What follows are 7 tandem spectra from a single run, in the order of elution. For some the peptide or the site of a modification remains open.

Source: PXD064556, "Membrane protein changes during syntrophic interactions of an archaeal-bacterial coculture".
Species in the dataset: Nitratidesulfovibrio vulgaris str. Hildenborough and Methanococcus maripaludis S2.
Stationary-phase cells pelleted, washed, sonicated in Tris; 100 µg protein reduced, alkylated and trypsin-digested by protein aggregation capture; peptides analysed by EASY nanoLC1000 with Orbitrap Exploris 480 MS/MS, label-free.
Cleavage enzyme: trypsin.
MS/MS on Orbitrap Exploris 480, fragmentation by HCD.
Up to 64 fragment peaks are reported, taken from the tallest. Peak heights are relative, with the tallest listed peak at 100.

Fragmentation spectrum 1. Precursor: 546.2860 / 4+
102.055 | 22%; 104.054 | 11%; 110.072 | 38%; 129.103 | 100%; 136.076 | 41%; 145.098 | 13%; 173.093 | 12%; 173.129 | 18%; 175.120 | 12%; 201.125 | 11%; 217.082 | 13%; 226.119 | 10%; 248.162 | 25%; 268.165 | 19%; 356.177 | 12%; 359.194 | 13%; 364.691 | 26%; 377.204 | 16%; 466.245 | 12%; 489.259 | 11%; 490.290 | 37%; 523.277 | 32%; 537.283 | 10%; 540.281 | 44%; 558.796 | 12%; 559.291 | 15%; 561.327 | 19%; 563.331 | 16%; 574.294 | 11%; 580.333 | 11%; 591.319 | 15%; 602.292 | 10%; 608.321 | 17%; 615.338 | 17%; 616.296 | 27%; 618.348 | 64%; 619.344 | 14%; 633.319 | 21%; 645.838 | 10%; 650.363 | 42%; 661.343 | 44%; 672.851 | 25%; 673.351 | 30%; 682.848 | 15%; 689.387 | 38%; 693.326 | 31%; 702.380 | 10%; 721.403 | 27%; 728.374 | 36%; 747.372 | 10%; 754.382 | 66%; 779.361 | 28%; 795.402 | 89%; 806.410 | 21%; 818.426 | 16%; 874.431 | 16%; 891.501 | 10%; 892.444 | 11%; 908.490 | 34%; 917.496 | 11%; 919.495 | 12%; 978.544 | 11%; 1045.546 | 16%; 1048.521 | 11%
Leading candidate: TAKGEEYLNKMVEAGALETK
P(correct): 0.50
Alternatives: TAKGEEYLNKMVEAGAIETK - 0.50
Labelled peaks, taking the likeliest candidate: [(102.06, "Imm-E"), (104.05, "Imm-M"), (129.10, "y1-H2O"), (136.08, "Imm-Y"), (145.10, "a2"), (173.09, "b2"), (248.16, "y2"), (359.19, "y3-H2O"), (377.20, "y3"), (490.29, "y4"), (558.80, "b10-H2O^2+"), (561.33, "y5"), (616.30, "b6"), (618.35, "y6"), (633.32, "b11^2+"), (645.84, "y12^2+"), (682.85, "b12^2+"), (689.39, "y7"), (702.38, "y13^2+"), (747.37, "b13^2+"), (779.36, "b7"), (818.43, "y8"), (874.43, "b8-H2O"), (892.44, "b8"), (917.50, "y9")]

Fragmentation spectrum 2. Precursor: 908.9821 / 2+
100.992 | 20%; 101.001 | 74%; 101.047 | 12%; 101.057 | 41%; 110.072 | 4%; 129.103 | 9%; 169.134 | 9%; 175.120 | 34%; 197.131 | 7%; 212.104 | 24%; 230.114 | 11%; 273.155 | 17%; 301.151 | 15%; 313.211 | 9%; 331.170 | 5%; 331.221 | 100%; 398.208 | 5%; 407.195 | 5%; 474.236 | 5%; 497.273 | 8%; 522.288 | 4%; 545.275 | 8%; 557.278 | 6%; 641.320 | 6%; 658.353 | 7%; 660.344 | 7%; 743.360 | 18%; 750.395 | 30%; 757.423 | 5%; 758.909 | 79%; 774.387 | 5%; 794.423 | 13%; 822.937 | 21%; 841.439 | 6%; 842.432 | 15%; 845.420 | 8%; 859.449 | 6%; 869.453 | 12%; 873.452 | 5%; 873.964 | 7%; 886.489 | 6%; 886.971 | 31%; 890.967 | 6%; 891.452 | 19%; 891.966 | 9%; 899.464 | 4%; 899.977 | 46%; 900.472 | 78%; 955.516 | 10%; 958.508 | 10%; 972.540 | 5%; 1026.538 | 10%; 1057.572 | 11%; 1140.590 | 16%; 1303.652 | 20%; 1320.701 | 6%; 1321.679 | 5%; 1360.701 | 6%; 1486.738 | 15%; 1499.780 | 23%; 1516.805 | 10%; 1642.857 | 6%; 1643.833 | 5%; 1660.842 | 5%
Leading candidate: ATGAPVYNAIVWQDRR
P(correct): 0.99
Molecular formula: C81H125N25O23
Monoisotopic mass: 1815.9380 Da
Source protein: Glycerol kinase (glpK, Q726H4)
Position in protein: 91-106
Labelled peaks: [(169.13, "internal PV-CO"), (175.12, "y1"), (197.13, "internal PV"), (212.10, "b3-H2O"), (230.11, "b3"), (273.16, "a4"), (301.15, "b4"), (313.21, "y2-H2O"), (331.22, "y2"), (398.21, "b5"), (474.24, "internal PVYN"), (497.27, "b6"), (522.29, "y8^2+"), (545.28, "internal PVYNA"), (557.28, "y4-NH3"), (660.34, "b7"), (743.36, "y5-NH3"), (750.40, "y12-NH3^2+"), (758.91, "y12^2+"), (774.39, "b8"), (794.42, "y13^2+"), (822.94, "y14^2+"), (841.44, "y6-H2O"), (842.43, "y6-NH3"), (845.42, "b9"), (859.45, "y6"), (873.45, "y15^2+"), (899.98, "prec-H2O^2+"), (900.47, "prec-NH3^2+"), (955.52, "y7-NH3"), (958.51, "b10"), (972.54, "y7"), (1026.54, "y8-NH3"), (1057.57, "b11"), (1140.59, "y9-NH3"), (1303.65, "y10-NH3"), (1320.70, "y10"), (1486.74, "b14"), (1499.78, "y12-NH3"), (1516.81, "y12"), (1642.86, "b15")]

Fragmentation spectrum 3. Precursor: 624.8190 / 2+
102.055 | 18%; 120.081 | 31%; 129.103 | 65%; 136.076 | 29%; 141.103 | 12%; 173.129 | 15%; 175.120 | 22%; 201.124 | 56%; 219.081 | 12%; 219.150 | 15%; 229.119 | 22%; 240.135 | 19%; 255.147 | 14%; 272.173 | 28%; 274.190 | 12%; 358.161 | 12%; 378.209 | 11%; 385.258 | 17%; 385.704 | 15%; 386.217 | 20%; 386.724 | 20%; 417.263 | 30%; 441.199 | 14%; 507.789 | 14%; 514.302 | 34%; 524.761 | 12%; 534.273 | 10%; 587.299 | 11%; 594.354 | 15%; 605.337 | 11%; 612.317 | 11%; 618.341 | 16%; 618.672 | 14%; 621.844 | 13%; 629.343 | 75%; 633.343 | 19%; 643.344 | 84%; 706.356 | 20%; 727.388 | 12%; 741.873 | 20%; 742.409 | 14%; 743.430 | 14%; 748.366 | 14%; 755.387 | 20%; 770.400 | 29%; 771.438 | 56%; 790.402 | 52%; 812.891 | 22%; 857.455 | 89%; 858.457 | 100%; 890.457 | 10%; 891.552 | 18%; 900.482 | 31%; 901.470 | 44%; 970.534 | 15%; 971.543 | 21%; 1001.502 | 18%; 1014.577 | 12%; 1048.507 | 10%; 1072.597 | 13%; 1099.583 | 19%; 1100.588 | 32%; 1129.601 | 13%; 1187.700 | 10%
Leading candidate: SLFMHVMEVR
P(correct): 0.90
Molecular formula: C55H89N15O14S2
Monoisotopic mass: 1247.6155 Da
Source protein: Carbon monoxide-induced hydrogenase CooH, putative (DVU_2291, Q729Q8)
Position in protein: 129-138
Labelled peaks: [(102.06, "Imm-E"), (120.08, "Imm-F"), (173.13, "a2"), (175.12, "y1"), (201.12, "b2"), (274.19, "y2"), (385.70, "y6^2+"), (524.76, "y8^2+"), (534.27, "y4"), (633.34, "y5"), (770.40, "y6"), (1048.51, "y8")]
Likely co-fragmented peptide: RFLPDIDLEKEEIPR/3 at m/z 624.01, with y2 272.17, y3 385.26, b3 417.26, y4 514.30, b5 629.34, y5 643.34, y6 771.44, b7 857.46, y7 900.48, b8 970.53, b9 1099.58

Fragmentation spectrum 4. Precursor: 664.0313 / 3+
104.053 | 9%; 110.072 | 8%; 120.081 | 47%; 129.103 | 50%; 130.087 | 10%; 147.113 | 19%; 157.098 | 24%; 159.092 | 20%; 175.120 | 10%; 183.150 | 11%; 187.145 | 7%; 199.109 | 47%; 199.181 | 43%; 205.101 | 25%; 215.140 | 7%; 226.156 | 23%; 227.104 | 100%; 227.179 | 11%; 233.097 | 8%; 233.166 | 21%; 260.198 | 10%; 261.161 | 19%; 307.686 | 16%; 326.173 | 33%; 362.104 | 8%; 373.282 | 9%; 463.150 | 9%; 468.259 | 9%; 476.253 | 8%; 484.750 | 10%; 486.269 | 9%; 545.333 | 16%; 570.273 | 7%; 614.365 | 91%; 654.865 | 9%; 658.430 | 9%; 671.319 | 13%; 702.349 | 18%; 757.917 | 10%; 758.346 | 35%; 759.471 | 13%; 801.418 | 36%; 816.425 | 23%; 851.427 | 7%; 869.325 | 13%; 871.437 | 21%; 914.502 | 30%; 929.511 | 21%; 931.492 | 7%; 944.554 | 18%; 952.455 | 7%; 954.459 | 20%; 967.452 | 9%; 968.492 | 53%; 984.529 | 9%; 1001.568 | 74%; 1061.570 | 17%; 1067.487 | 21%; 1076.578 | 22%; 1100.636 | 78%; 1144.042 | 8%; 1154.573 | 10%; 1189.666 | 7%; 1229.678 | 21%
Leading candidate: KFAEPEVLFLSDPRVDK
P(correct): 0.99
Molecular formula: C92H144N22O27
Monoisotopic mass: 1989.0571 Da
Source protein: Small ribosomal subunit protein uS2 (rps2, Q6LZG2)
Position in protein: 109-125
Labelled peaks: [(120.08, "Imm-F"), (129.10, "y1-H2O"), (130.09, "y1-NH3"), (147.11, "y1"), (307.69, "y5^2+"), (326.17, "internal PEV"), (468.26, "internal DPRV"), (476.25, "b4"), (614.37, "y5"), (702.35, "b6"), (757.92, "y13^2+"), (801.42, "b7"), (816.43, "y7"), (914.50, "b8"), (929.51, "y8"), (931.49, "y16^2+"), (1061.57, "b9"), (1076.58, "y9"), (1189.67, "y10")]
Likely co-fragmented peptide: ILTMDDLPKPDHTKVDSHDWPLSTTMYR/5 at m/z 663.33, with y1 175.12, b2 227.18, y4 570.27, y5 671.32, y7 871.44, y8 968.49, y9 1154.57

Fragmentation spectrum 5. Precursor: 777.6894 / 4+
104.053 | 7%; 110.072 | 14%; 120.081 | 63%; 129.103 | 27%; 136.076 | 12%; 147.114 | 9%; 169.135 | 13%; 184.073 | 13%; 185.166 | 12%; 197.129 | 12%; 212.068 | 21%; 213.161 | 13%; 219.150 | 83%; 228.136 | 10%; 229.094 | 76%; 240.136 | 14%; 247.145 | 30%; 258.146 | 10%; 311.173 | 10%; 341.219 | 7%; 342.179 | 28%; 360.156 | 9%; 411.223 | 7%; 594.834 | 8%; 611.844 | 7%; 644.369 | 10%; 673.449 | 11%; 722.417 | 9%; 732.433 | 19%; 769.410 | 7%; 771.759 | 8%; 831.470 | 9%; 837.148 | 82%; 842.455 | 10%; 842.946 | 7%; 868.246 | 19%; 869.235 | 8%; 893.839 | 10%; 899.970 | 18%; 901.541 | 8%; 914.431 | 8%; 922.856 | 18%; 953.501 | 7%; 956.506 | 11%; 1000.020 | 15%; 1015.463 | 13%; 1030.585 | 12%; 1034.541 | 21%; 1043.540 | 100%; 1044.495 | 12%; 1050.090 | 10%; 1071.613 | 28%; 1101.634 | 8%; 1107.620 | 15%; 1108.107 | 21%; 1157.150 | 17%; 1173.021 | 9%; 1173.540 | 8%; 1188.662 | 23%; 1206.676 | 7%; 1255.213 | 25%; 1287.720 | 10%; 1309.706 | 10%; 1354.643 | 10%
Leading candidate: NNISGLPVVDSNNKVLGVVSAEDISKLIGR
P(correct): 0.90
Molecular formula: C134H231N39O45
Monoisotopic mass: 3106.6986 Da
Source protein: CBS domain-containing protein (MMP1359, Q6LXJ1)
Position in protein: 478-507
Labelled peaks: [(212.07, "b2-NH3"), (229.09, "b2"), (240.14, "internal ISG-H2O"), (258.15, "internal ISG"), (342.18, "b3"), (411.22, "internal PVVD"), (594.83, "y11^2+"), (644.37, "y12^2+"), (722.42, "y14^2+"), (771.76, "y22^3+"), (837.15, "y24^3+"), (893.84, "y26^3+"), (901.54, "y8"), (922.86, "y27^3+"), (1030.59, "y9"), (1050.09, "y20^2+"), (1101.63, "y10"), (1107.62, "y21^2+"), (1157.15, "y22^2+"), (1188.66, "y11"), (1206.68, "y23^2+"), (1255.21, "y24^2+"), (1287.72, "y12")]

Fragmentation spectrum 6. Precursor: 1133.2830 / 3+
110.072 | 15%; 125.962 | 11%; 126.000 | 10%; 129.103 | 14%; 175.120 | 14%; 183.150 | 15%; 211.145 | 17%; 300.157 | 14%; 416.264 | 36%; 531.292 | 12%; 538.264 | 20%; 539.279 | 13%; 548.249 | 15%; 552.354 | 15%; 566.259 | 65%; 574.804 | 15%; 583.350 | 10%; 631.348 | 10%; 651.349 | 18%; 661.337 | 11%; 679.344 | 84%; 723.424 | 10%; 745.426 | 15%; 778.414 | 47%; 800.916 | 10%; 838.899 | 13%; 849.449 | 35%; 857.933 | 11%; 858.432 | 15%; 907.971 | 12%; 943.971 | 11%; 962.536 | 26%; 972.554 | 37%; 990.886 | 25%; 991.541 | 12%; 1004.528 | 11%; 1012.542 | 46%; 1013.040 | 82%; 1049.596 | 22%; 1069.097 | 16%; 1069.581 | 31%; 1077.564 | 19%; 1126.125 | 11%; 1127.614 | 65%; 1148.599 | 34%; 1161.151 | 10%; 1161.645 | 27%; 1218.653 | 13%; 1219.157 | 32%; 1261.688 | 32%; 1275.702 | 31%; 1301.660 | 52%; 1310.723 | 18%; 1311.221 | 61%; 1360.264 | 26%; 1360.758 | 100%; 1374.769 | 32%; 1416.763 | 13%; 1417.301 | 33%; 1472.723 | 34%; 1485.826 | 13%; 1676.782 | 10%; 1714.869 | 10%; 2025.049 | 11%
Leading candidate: SEISFNLIMIILTVQTM[Oxidation]TEKM[Oxidation]KEIAARVR
P(correct): 0.60
Labelled peaks: [(175.12, "y1"), (1012.54, "y17^2+"), (1013.04, "y17^2+ M+1"), (1069.10, "y18^2+"), (1127.61, "prec-NH3^3+"), (1148.60, "b10"), (1261.69, "b11"), (1360.76, "y23^2+"), (1374.77, "b12")]

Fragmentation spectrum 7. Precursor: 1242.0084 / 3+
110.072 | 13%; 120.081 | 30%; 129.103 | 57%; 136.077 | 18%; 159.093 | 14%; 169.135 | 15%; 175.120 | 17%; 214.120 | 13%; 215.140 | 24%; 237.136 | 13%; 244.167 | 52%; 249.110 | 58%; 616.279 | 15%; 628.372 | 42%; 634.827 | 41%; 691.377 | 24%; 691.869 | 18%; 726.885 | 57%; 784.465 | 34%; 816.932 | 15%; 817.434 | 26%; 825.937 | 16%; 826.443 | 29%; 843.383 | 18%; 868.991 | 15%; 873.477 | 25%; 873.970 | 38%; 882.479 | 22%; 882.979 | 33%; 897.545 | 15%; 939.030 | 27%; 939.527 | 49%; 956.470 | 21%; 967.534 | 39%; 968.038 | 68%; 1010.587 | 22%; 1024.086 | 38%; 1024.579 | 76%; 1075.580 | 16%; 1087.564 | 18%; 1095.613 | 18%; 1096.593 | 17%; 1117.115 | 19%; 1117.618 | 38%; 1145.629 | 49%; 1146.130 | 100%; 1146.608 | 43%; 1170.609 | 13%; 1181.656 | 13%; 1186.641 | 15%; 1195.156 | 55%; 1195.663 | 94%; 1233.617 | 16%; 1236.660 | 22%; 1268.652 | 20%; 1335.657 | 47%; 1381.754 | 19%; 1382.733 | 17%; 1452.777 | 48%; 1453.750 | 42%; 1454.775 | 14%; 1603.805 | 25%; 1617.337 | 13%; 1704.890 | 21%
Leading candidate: VHTFREGGVLGDIAPTILGLWGVPASAGMTGTSLITE
P(correct): 0.90
Molecular formula: C167H267N43O51S
Monoisotopic mass: 3722.9342 Da
Source protein: 2,3-bisphosphoglycerate-independent phosphoglycerate mutase (gpmI, Q72BL6)
Position in protein: 475-511
Labelled peaks: [(110.07, "Imm-H"), (120.08, "Imm-F"), (159.09, "Imm-W"), (214.12, "internal GGV"), (237.14, "b2"), (249.11, "y2"), (634.83, "b12^2+"), (691.38, "b13^2+"), (726.89, "b14^2+"), (816.93, "b16-H2O^2+"), (817.43, "b16-NH3^2+"), (825.94, "b16^2+"), (826.44, "b16^2+ M+1"), (873.48, "b17-H2O^2+"), (873.97, "b17-NH3^2+"), (882.48, "b17^2+"), (882.98, "b17^2+ M+1"), (939.03, "b18^2+"), (939.53, "b18^2+ M+1"), (967.53, "b19^2+"), (968.04, "b19^2+ M+1"), (1024.09, "b20^2+"), (1024.58, "b20^2+ M+1"), (1096.59, "b10"), (1117.12, "b21^2+"), (1117.62, "b21^2+ M+1"), (1145.63, "b22^2+"), (1146.13, "b22^2+ M+1"), (1186.64, "b23-NH3^2+"), (1195.16, "b23^2+"), (1195.66, "b23^2+ M+1"), (1268.65, "b12"), (1335.66, "y14"), (1452.78, "b14")]